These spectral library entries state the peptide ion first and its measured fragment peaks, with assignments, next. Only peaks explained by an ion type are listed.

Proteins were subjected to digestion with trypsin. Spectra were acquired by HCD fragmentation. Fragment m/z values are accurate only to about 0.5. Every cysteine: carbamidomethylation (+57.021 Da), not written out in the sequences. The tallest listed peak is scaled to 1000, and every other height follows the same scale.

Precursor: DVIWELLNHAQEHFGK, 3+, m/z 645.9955
<peaks>
1180.59 132 y10
804.98 176 y13++
745.36 154 y6
534.24 178 y9++
488.28 230 y4
477.14 181 y8++
470.20 129 y4-H2O
351.14 290 y3
328.11 237 b3
300.14 200 a3
215.12 431 b2
204.10 247 y2
187.10 1000 a2
159.08 292 W immonium
147.06 133 y1
</peaks>
Probability: 99%

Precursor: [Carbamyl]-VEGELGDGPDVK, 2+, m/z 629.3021
<peaks>
986.46 118 y10
800.37 210 y8
687.24 429 y7
515.24 485 y5
458.13 161 b4 or y4
329.08 233 b3
312.12 91 b3-NH3
272.08 273 b2
246.13 304 y2
229.09 164 y2-NH3
147.13 153 y1
143.03 623 b1
130.03 154 y1-NH3
129.10 123 y1-H2O
115.06 1000 a1
</peaks>
Probability: 85%

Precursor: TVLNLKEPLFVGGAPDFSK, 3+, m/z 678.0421
<peaks>
1363.53 161 y13
1008.47 142 b9
895.34 169 b8
877.39 186 y9 or b8-H2O
798.29 278 b7
781.24 214 b7-NH3
779.17 152 y8 iso1
778.29 1000 y8
721.18 261 y7
664.19 176 y6
593.21 953 y5
541.19 194 b5
381.15 164 y3
314.17 167 b3
234.00 234 y2
216.09 183 y2-H2O
201.12 454 b2
173.19 899 a2
147.07 171 y1
</peaks>
Probability: 99%